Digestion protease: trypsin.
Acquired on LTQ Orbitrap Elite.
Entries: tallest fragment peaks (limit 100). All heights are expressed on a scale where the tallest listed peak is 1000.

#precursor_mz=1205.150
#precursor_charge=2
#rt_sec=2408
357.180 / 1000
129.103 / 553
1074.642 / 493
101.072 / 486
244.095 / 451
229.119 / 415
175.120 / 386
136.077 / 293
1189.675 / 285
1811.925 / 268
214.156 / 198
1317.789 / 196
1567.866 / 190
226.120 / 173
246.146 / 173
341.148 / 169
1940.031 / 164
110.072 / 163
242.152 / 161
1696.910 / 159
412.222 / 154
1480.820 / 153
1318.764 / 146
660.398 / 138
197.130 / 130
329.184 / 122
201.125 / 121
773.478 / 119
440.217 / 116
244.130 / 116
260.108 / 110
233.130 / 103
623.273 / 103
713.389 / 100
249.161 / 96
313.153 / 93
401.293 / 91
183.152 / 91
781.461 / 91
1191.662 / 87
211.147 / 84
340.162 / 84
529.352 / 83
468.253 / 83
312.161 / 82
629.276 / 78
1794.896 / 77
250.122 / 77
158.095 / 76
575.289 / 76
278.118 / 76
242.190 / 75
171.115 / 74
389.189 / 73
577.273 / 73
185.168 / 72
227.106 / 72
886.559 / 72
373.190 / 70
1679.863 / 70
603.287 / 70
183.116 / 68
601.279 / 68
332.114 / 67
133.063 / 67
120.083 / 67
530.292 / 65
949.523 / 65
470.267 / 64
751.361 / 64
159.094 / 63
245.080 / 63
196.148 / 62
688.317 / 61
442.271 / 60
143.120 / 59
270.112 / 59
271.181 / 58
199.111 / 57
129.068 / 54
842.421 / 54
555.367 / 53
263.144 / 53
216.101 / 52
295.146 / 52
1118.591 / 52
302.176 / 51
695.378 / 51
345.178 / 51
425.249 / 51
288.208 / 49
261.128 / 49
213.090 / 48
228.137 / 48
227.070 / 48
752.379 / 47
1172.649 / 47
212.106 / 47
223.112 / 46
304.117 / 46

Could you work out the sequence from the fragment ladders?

Precursor m/z 1205.150, charge 2+, neutral mass 2408.285 Da.

Take water plus a proton (19.018) as the start and read the y series from the C-terminus:
y1 175.120: +156.102 = R
y2 288.208: +113.088 = L/I
y3 401.293: +113.085 = L/I
y4 529.352: +128.059 = Q
y5 660.398: +131.046 = M
y6 773.478: +113.080 = L/I
y7 886.559: +113.081 = L/I
y9 1074.642: +188.083 = a gap that may be S + T (this step gives no order)
y10 1189.675: +115.033 = D
y11 1317.789: +128.114 = K
y13 1567.866: +250.077 = a gap that may be S + Y (this step gives no order)
y14 1696.910: +129.044 = E
y15 1811.925: +115.015 = D
y16 1940.031: +128.106 = K
Delta (MH+ - last y): 469.26 = an open gap

The b series goes from the N-terminus, and its starting value is a proton (1.007):
b2 229.119: +228.112 = a gap that may be D + L/I, or E + V, or M + P (this step gives no order)
b3 357.180: +128.061 = Q
b4 470.267: +113.087 = L/I
b6 713.389: +243.122 = a gap that may be D + K, or R + S (this step gives no order)
b7 842.421: +129.032 = E

From these steps alone: [gap 228.112]QLKDE[gap 250.077]KD[gap 188.083]LLMQLLR. Mass does not tell L from I, so L stands for either.

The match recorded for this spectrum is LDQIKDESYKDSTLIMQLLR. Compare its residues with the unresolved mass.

228.112: LD, 228.111 by calculation
250.077: SY, 250.095 by calculation
188.083: ST, 188.080 by calculation
Peptide mass: 2408.262 Da (calculated).

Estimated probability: 99%
Explained peaks: 101.072 is imm(Q), 136.077 is imm(Y), 158.095 is y1-NH3, 175.120 is y1, 201.125 is a2, 214.156 is int QI-CO, 216.101 is int DQ-CO, 227.070 is int DE-H2O, 229.119 is b2, 242.152 is int QI, 242.190 is int IK, 244.095 is int DQ, 244.130 is int KD, 245.080 is int DE, 260.108 is int MQ, 271.181 is y2-NH3, 288.208 is y2, 304.117 is int DST, 329.184 is a3, 332.114 is int DES, 357.180 is b3, 401.293 is y3, 442.271 is a4, 470.267 is b4, 529.352 is y4, 660.398 is y5, 695.378 is b6-H2O, 713.389 is b6, 773.478 is y6, 842.421 is b7, 886.559 is y7, 1074.642 is y9, 1172.649 is y10-NH3, 1189.675 is y10, 1317.789 is y11, 1480.820 is y12, 1567.866 is y13, 1679.863 is y14-NH3, 1696.910 is y14, 1794.896 is y15-NH3, 1811.925 is y15, 1940.031 is y16